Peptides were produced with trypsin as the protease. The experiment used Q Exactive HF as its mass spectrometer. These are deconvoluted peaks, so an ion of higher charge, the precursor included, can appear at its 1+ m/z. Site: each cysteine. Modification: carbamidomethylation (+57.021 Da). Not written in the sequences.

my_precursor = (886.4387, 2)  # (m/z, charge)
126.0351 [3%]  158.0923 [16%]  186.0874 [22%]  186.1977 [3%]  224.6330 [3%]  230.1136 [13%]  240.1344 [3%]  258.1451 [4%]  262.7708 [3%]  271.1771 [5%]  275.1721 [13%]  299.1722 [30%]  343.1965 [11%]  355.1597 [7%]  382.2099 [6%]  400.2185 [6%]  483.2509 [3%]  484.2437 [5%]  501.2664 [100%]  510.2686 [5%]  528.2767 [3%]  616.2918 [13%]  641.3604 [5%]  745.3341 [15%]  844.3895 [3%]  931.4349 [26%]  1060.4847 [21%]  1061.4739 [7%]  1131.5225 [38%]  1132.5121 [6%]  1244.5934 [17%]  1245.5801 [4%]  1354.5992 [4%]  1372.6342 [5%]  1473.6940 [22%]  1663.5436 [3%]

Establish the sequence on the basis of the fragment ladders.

Precursor m/z = 886.4387, charge = 2+, neutral mass = 1770.863 Da.

y-ion ladder, read starting at the C-terminus, from H2O plus a proton (19.018):
y2 275.1721: +256.1543 = a gap, perhaps K + Q
y4 501.2664: +226.0943 = a gap, perhaps E + P
y5 616.2918: +115.0254 = D
y6 745.3341: +129.0423 = E
y7 844.3895: +99.0554 = V
y8 931.4349: +87.0454 = S
y9 1060.4847: +129.0498 = E
y10 1131.5225: +71.0378 = A
y11 1244.5934: +113.0709 = L/I
y12 1372.6342: +128.0408 = Q
y13 1473.6940: +101.0598 = T
Subtracting the last y ion from MH+: 298.18 = a stretch that the mass alone does not identify

The b series goes from the N-terminus, and its starting value is a proton (1.007):
b2 186.0874: +185.0801 = a gap, perhaps A + N, or G + Q
b3 299.1722: +113.0848 = L/I
b4 400.2185: +101.0463 = T
b5 528.2767: +128.0582 = Q
b6 641.3604: +113.0837 = L/I

The steps fix <185.0801>LTQLAESVED<226.0943><256.1543>, where a mass stands for residues that they leave open. Each L may be isoleucine.

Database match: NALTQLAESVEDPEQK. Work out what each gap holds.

- NA: calculated 185.080, observed 185.0801
- PE: calculated 226.095, observed 226.0943
- QK: calculated 256.154, observed 256.1543
Its calculated mass is 1770.864 Da, and the precursor gives 1770.863.

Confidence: 99%
Fragment ions:
- a2, 158.0923
- b2, 186.0874
- internal TQ, 230.1136
- y2-NH3, 258.1451
- a3, 271.1771
- y2, 275.1721
- b3, 299.1722
- internal LTQ, 343.1965
- internal PEQ, 355.1597
- b4-H2O, 382.2099
- b4, 400.2185
- y4-H2O, 483.2509
- y4-NH3, 484.2437
- y4, 501.2664
- b5-H2O, 510.2686
- b5, 528.2767
- y5, 616.2918
- b6, 641.3604
- y6, 745.3341
- y7, 844.3895
- y8, 931.4349
- y9, 1060.4847
- y10, 1131.5225
- y11, 1244.5934
- y12, 1372.6342
- y13, 1473.6940